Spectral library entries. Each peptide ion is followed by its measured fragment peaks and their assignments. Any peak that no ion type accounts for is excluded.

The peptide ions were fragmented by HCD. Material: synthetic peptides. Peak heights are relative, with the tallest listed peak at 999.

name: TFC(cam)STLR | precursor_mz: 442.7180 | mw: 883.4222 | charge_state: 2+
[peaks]
120.081 <36> imm. F
133.043 <70> imm. C(cam)
175.119 <24> y1
221.128 <804> a2
231.113 <10> b2-H2O
249.123 <177> b2
288.203 <13> y2
308.106 <17> internal FC(cam)
309.655 <10> y5-H2O^2+
318.660 <85> y5^2+
389.250 <32> y3
392.194 <105> y6^2+
409.154 <20> b3
433.713 <30> prec-H2O^2+
476.282 <232> y4
618.302 <15> y5-H2O
619.287 <16> y5-NH3
636.313 <999> y5
783.382 <47> y6
Confidence in the match: 99%

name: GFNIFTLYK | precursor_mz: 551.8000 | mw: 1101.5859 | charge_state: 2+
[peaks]
120.081 <63> imm. F
130.086 <17> y1-NH3
147.113 <130> y1
177.102 <683> a2
200.139 <83> internal NI-CO
205.097 <417> b2
228.134 <73> internal NI
262.119 <18> internal FN
291.145 <33> a3
310.176 <145> y2
319.140 <460> b3
404.229 <198> a4
423.259 <65> y3
432.224 <207> b4
441.244 <20> y7-NH3^2+
449.755 <225> y7^2+
514.774 <19> y8-NH3^2+
523.289 <39> y8^2+
524.308 <234> y4
542.795 <211> prec-H2O^2+
543.290 <283> prec-NH3^2+
562.262 <30> b5-NH3
579.289 <39> b5
653.367 <16> y5-H2O
663.315 <14> b6-NH3
671.375 <999> y5
680.339 <23> b6
775.411 <30> b7-H2O
776.404 <24> b7-NH3
784.459 <385> y6
793.421 <24> b7
881.478 <89> y7-NH3
898.502 <896> y7
939.460 <28> b8-NH3
956.488 <28> b8
Confidence in the match: 99%

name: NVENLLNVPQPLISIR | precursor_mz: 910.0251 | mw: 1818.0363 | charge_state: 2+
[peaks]
175.119 <33> y1
186.124 <40> a2
214.118 <61> b2
288.203 <17> y2
343.161 <43> b3
357.177 <21> internal ENL
375.235 <148> y3
457.204 <67> b4
488.319 <36> y4
542.292 <27> a5
553.261 <47> b5-NH3
570.288 <169> b5
655.377 <16> a6
665.361 <23> b6-H2O
666.345 <67> b6-NH3
683.372 <87> b6
698.455 <124> y6
780.388 <53> b7-NH3
797.415 <52> b7
826.514 <18> y7
878.474 <15> b8-H2O
879.457 <145> b8-NH3
896.483 <274> b8
901.514 <44> prec-NH3^2+
923.566 <999> y8
1022.635 <136> y9
1136.678 <262> y10
1249.762 <153> y11
1362.844 <25> y12
1476.890 <27> y13
Confidence in the match: 99%